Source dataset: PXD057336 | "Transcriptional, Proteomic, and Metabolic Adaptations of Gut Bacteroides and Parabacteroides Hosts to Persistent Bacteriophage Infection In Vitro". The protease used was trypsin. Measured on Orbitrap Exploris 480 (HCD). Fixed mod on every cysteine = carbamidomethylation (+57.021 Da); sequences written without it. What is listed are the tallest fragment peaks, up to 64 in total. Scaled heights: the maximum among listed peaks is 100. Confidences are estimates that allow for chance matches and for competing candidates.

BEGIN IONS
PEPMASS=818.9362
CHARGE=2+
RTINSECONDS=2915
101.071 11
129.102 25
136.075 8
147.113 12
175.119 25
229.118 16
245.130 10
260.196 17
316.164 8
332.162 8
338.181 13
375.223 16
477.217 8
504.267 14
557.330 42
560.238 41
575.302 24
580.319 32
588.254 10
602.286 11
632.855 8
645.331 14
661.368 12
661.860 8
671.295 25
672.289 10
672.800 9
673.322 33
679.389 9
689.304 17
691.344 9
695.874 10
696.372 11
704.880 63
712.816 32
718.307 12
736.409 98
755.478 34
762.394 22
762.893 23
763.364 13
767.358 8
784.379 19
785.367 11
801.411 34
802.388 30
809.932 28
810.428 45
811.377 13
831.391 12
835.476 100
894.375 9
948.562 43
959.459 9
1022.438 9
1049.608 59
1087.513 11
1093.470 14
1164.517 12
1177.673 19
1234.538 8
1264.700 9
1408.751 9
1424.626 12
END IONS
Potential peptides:
1. IDSGSQTIVGVNKYR (0.99)
Monoisotopic mass: 1635.8580 Da
Precursor error: -0.1 ppm
Share of listed intensity explained: 58%
Neutral mass: 1635.858 Da
Peak annotations: imm(Q) (101.071), imm(Y) (136.075), y1+ (175.119), b2+ (229.118), y2+ (338.181), y4+ (580.319), y11++ (632.855), y12++ (661.368), b7-H2O+ (671.295), b7-NH3+ (672.289), y5+ (679.389), b7+ (689.304), y13-H2O++ (695.874), y13-NH3++ (696.372), y13++ (704.880), y6+ (736.409), y14++ (762.394), y14++ 13C (762.893), b8-H2O+ (784.379), b8-NH3+ (785.367), b8+ (802.388), prec-H2O++ (809.932), prec-NH3++ (810.428), y7+ (835.476), y8+ (948.562), y9+ (1049.608), y10+ (1177.673), y11+ (1264.700), y13+ (1408.751)